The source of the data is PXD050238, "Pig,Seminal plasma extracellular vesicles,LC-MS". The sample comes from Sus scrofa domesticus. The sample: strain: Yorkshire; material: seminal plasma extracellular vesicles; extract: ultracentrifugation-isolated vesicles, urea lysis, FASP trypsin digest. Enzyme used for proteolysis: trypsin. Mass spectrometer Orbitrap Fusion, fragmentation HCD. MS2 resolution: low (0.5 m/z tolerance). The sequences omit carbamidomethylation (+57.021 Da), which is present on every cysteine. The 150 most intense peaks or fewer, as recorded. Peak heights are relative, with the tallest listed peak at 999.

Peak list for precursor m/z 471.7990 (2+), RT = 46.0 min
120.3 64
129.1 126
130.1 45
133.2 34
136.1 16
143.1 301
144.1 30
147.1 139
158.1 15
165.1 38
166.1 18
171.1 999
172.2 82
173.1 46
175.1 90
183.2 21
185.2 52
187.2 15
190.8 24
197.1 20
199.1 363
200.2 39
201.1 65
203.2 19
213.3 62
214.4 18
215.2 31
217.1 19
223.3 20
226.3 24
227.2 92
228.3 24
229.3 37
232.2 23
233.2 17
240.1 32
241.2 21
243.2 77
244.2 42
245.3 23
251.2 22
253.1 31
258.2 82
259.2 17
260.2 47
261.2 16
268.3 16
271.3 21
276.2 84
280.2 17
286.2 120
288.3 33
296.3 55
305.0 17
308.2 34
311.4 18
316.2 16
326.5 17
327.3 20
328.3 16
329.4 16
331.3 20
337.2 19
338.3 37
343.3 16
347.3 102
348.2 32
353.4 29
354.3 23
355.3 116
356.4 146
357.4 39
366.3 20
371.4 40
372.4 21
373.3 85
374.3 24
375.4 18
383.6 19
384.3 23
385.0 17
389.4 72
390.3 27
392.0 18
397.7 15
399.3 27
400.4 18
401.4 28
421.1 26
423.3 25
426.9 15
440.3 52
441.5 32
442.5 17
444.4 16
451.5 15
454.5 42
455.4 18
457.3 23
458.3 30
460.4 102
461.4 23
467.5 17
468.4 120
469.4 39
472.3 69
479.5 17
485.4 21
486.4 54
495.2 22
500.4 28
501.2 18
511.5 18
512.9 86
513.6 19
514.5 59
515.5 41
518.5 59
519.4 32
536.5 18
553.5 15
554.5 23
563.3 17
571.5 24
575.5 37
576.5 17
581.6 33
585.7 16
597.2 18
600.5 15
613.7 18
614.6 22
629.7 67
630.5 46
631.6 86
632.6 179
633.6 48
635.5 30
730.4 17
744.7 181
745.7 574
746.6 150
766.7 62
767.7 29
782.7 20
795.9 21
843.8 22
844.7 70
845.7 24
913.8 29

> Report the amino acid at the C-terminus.
K, lysine.

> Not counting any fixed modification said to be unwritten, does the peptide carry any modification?
None.

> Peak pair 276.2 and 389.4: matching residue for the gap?
A difference of 113.2 is observed; it matches leucine or isoleucine (L/I), residue mass 113.1.

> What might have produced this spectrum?
VVLLELEK, 99%

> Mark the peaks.
129.1 y_1-H2O
147.1 y_1
171.1 a_2
199.1 b_2
258.2 y_2-H2O
276.2 y_2
389.4 y_3
554.5 b_5
631.6 y_5
744.7 y_6